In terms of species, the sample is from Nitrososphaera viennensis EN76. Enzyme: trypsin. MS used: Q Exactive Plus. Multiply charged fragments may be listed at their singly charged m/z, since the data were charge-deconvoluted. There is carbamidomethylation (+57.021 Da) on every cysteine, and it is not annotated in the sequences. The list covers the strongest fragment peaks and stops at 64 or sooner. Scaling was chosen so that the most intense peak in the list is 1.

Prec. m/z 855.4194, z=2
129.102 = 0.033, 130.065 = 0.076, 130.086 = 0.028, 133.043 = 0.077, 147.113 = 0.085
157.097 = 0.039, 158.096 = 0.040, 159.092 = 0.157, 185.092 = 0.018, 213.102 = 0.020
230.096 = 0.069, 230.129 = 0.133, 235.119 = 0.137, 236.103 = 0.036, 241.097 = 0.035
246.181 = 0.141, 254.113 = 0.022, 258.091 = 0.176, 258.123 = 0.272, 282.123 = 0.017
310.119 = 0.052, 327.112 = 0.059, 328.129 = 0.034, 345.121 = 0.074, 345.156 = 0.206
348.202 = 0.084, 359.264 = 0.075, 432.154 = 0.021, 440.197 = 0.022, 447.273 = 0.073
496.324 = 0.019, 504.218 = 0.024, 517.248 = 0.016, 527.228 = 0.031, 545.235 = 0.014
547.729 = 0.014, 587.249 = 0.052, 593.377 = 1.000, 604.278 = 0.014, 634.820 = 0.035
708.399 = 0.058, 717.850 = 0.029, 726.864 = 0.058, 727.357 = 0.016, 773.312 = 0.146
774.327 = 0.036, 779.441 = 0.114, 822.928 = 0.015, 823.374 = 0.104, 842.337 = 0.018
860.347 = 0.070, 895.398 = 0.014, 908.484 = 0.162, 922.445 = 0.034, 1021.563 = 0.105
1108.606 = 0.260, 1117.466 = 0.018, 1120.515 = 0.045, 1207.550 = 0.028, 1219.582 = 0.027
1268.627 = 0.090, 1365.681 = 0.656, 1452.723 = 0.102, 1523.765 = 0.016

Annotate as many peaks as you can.
y1 +K (147.113) | y2 +V (246.181) | y3 +I (359.264) | y4 +H (496.324) | y5 +P (593.377) | y6 +D (708.399) | y7 +A (779.441) | y8 +E (908.484) | y9 +L (1021.563) | y10 +S (1108.606) | y11 +C (1268.627) | y11²⁺ (634.820) | y12 +P (1365.681) | y13 +S (1452.723) | y13²⁺ (726.864) | y14 +A (1523.765) | b2 +WA (258.123) | b3 +S (345.156) | b10 (1117.466) | y1-H2O (129.102) | y1-NH3 (130.086) | y13-H2O²⁺ (717.850) | a2 (230.129) | int(SP-CO) (157.097) | int(SP) (185.092) | int(PC-CO) (230.096) | int(PH) (235.119) | int(PC) (258.091) | int(SPC-H2O) (327.112) | int(SPC) (345.121) | int(PHI) (348.202) | int(SPCS) (432.154) | int(PHIV) (447.273) | int(PCSLE) (587.249) | immonium C(cam) (133.043) | immonium W (159.092)

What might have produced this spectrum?
1. WASPCSLEADPHIVK (0.99)

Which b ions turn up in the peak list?
b2, b3 and b10.